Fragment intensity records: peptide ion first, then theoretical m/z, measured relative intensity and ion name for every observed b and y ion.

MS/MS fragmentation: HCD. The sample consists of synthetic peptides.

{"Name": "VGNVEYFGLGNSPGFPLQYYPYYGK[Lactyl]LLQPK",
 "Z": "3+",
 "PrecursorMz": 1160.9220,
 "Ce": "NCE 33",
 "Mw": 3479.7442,
 "productMz": [1278.709, 244.166, 1441.773, 136.074, 855.530, 1018.593, 1237.585, 271.140, 147.113, 499.251, 157.097, 485.308, 639.858, 598.392, 1604.836, 979.488, 1538.727, 1181.656, 1605.813, 372.224, 1122.591],
 "relInt": [100, 55, 28, 27, 24, 23, 15, 13, 12, 12, 10, 9, 9, 9, 9, 9, 8, 8, 7, 6, 6],
 "ion": ["y10", "y2", "y11", "Y immonium", "y7", "y8", "b12", "b3", "y1", "b5", "b2", "y4", "y10^2+", "y5", "y12", "b9", "b15", "y9", "y27^2+", "y3", "y18^2+"]}

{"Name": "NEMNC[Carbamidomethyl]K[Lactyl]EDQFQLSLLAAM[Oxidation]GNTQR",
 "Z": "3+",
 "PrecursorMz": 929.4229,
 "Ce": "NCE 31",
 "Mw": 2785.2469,
 "productMz": [864.399, 793.362, 244.093, 175.119, 977.483, 575.290, 375.133, 722.325, 303.178, 1177.599, 518.268, 489.245, 404.225, 1032.972, 432.703, 489.176, 847.438, 1090.567, 969.473, 1069.531, 978.366, 1135.000, 645.845, 1290.683],
 "relInt": [100, 72, 72, 63, 53, 45, 41, 39, 36, 34, 16, 15, 13, 13, 12, 9, 9, 8, 7, 7, 3, 3, 2, 1],
 "ion": ["y8", "y7", "b2", "y1", "y9", "y5", "b3", "y6", "y2", "y11", "y4", "y9^2+", "y3", "b17^2+", "y8^2+", "b4", "y15^2+", "y10", "y17^2+", "y18^2+", "b7", "b19^2+", "y12^2+", "y12"]}

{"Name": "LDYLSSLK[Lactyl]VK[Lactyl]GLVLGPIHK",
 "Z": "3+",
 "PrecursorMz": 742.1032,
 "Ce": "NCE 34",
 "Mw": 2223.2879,
 "productMz": [933.588, 1133.704, 551.330, 664.414, 1232.772, 392.182, 229.118, 763.482, 284.172, 494.309, 1432.889, 860.522, 876.567, 716.948, 147.113, 773.490, 917.064, 567.356, 505.266, 679.330, 792.414, 992.530, 1545.973, 546.303, 817.006, 382.245, 592.298, 1348.736, 1091.598, 1633.005, 1720.037, 616.890, 467.298, 998.596, 674.872, 332.711, 397.256],
 "relInt": [100, 84, 76, 69, 59, 53, 50, 39, 35, 26, 19, 17, 16, 10, 8, 6, 5, 5, 4, 4, 4, 4, 4, 4, 4, 3, 3, 3, 3, 3, 3, 2, 2, 2, 2, 2, 2],
 "ion": ["y9", "y10", "y5", "y6", "y11", "b3", "b2", "y7", "y2", "y4", "y12", "y15^2+", "y8", "y12^2+", "y1", "y13^2+", "y16^2+", "y10^2+", "b4", "b6", "b7", "b8", "y13", "b9^2+", "y14^2+", "y7^2+", "b5", "b11", "b9", "y14", "y15", "y11^2+", "y9^2+", "y17^2+", "b11^2+", "y6^2+", "y3"]}

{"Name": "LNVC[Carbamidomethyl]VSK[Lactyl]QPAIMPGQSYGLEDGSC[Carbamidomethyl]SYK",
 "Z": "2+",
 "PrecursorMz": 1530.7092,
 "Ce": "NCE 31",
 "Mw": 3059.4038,
 "productMz": [228.134, 397.208, 327.203, 1115.467, 310.176, 701.292, 147.113, 873.450, 1550.643, 1209.077, 1647.696],
 "relInt": [100, 91, 59, 24, 22, 18, 16, 11, 7, 7, 5],
 "ion": ["b2", "y3", "b3", "y10", "y2", "y6", "y1", "b7", "y14", "b22^2+", "y15"]}

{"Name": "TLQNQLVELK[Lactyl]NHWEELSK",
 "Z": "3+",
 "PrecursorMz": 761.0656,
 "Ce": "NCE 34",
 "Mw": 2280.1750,
 "productMz": [215.139, 792.407, 147.113, 234.145, 1484.738, 791.393, 347.229, 1242.611, 928.452, 1583.806, 742.873, 1042.495, 848.949, 678.351, 1355.695, 605.314, 457.241, 343.198, 970.000, 476.271],
 "relInt": [100, 28, 25, 20, 17, 16, 16, 14, 13, 13, 11, 11, 11, 10, 9, 9, 7, 7, 7, 7],
 "ion": ["b2", "y12^2+", "y1", "y2", "y11", "y6", "y3", "y9", "y7", "y12", "y11^2+", "y8", "y13^2+", "y10^2+", "y10", "y5", "b4", "b3", "y15^2+", "y4"]}

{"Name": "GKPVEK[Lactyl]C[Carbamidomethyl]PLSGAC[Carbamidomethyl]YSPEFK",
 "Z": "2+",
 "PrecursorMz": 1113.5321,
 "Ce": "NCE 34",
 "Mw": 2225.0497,
 "productMz": [186.124, 520.277, 147.113, 294.181, 607.309, 711.404, 283.176, 511.287],
 "relInt": [100, 86, 48, 46, 44, 39, 37, 37],
 "ion": ["b2", "y4", "y1", "y2", "y5", "b6", "b3", "b5"]}

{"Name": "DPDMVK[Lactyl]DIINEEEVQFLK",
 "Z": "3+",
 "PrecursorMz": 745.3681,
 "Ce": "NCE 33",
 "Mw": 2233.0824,
 "productMz": [873.366, 986.450, 558.223, 1135.563, 758.339, 459.154, 328.114, 892.477, 763.435, 407.265, 1021.520, 535.324, 634.392, 147.113, 260.197, 213.087, 1099.534, 1248.647, 437.187, 379.673, 550.271, 671.813, 493.729],
 "relInt": [100, 77, 76, 74, 52, 49, 48, 45, 43, 42, 39, 33, 32, 23, 21, 17, 15, 13, 12, 10, 4, 3, 3],
 "ion": ["b7", "b8", "b5", "y9", "b6", "b4", "b3", "y7", "y6", "y3", "y8", "y4", "y5", "y1", "y2", "b2", "b9", "y10", "b7^2+", "b6^2+", "b9^2+", "b11^2+", "b8^2+"]}

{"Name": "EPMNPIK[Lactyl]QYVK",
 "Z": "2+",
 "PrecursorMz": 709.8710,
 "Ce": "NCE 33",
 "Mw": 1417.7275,
 "productMz": [947.556, 737.419, 474.282, 147.113, 1061.599, 537.303, 409.245, 850.503, 246.181, 1192.639, 227.103, 472.186, 645.350, 1010.498, 682.323, 358.143, 882.439],
 "relInt": [100, 46, 26, 25, 22, 16, 13, 12, 8, 8, 6, 3, 2, 2, 1, 1, 1],
 "ion": ["y7", "y5", "y7^2+", "y1", "y8", "y4", "y3", "y6", "y2", "y9", "b2", "b4", "y10^2+", "b8", "b6", "b3", "b7"]}

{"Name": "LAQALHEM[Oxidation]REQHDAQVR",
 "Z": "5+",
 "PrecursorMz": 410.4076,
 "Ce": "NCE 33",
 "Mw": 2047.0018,
 "productMz": [473.283, 517.908, 588.310, 175.119, 402.246, 185.128, 274.187, 725.369, 776.358],
 "relInt": [100, 87, 79, 71, 49, 30, 23, 23, 23],
 "ion": ["y4", "y12^3+", "y5", "y1", "y3", "b2", "y2", "y6", "y12^2+"]}

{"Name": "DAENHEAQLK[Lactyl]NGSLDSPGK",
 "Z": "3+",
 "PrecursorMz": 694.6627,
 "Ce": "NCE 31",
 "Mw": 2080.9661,
 "productMz": [874.427, 301.187, 895.354, 760.384, 1008.438, 388.219, 767.295, 1074.543, 696.258, 147.113, 703.362, 616.330, 503.246, 204.134, 187.071, 448.181, 567.216, 1187.627, 690.313, 504.723, 384.151, 1208.554, 604.781, 883.937, 658.346, 537.775, 948.458, 430.157, 826.916, 594.317, 661.802, 939.927, 308.669],
 "relInt": [100, 94, 83, 54, 52, 50, 33, 29, 25, 24, 22, 21, 21, 18, 17, 16, 11, 10, 9, 6, 6, 6, 5, 4, 2, 2, 2, 2, 2, 1, 1, 1, 1],
 "ion": ["y9", "y3", "b8", "y8", "b9", "y4", "b7", "y10", "b6", "y1", "y7", "y6", "y5", "y2", "b2", "b8^2+", "b5", "y11", "b12^2+", "b9^2+", "b7^2+", "b10", "b10^2+", "y16^2+", "y12^2+", "y10^2+", "y17^2+", "b4", "y15^2+", "y11^2+", "b11^2+", "b17^2+", "y6^2+"]}